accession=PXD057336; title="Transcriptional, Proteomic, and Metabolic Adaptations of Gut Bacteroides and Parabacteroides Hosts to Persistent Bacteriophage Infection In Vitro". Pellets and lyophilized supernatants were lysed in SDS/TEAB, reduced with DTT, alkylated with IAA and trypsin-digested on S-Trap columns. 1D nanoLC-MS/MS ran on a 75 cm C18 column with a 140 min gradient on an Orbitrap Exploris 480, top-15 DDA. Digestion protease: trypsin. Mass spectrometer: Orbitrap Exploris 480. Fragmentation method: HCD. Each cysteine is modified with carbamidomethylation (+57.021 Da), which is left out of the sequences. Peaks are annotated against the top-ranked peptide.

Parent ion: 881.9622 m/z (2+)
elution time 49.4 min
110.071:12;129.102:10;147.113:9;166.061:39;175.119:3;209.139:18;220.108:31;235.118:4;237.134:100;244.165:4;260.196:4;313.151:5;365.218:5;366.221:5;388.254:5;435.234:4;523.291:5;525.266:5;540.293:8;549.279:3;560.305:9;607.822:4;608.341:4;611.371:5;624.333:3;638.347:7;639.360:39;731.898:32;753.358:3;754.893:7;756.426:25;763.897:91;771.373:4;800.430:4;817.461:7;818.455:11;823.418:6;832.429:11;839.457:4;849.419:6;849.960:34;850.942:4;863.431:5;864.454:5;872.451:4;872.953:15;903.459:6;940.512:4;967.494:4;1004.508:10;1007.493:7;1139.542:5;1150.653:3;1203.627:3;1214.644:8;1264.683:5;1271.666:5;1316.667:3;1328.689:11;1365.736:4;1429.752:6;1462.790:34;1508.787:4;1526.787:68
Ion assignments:
- y1 +K, 147.113
- y2 +I, 260.196
- y3 +Q, 388.254
- y5 +GD, 560.305
- y7 +PV, 756.426
- y8 +M(ox), 903.459
- y9 +T, 1004.508
- y11 +PI, 1214.644
- y11^2, 607.822
- y12 +G, 1271.666
- y13 +G, 1328.689
- y15 +PT, 1526.787
- y15^2, 763.897
- y16^2 +H, 832.429
- b2 +VH, 237.134
- b4 +PT, 435.234
- b6 +GG, 549.279
- b10, 1007.493
- b12 +PV, 1203.627
- y1-H2O, 129.102
- y8-CH4SO, 839.457
- y9-CH4SO, 940.512
- y11-CH4SO, 1150.653
- y13-CH4SO, 1264.683
- y14-CH4SO, 1365.736
- y15-CH4SO, 1462.790
- y15-H2O, 1508.787
- y15-CH4SO^2, 731.898
- y15-H2O^2, 754.893
- y16-CH4SO^2, 800.430
- y16-H2O^2, 823.418
- a2, 209.139
- parent-CH4SO^2, 849.960
- parent-H2O^2, 872.953
- internal HP, 235.118
- internal PTGG, 313.151
- internal PTGGPI, 523.291
- Imm-H, 110.071
Peptide matches:
1) VHPTGGPITM(ox)PVGDQIK [99%]
PTMs: oxidation on M10 | Share of listed intensity explained: 72% | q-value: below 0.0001 | Protein: ATP synthase subunit beta (atpD, A0A414L9H7) | Location: 76-92 | Species: Bacteroides intestinalis | Observed mass: 1761.910 Da | Order not shown by the fragments: P3-T4, P7-I8, P11-V12, G13-D14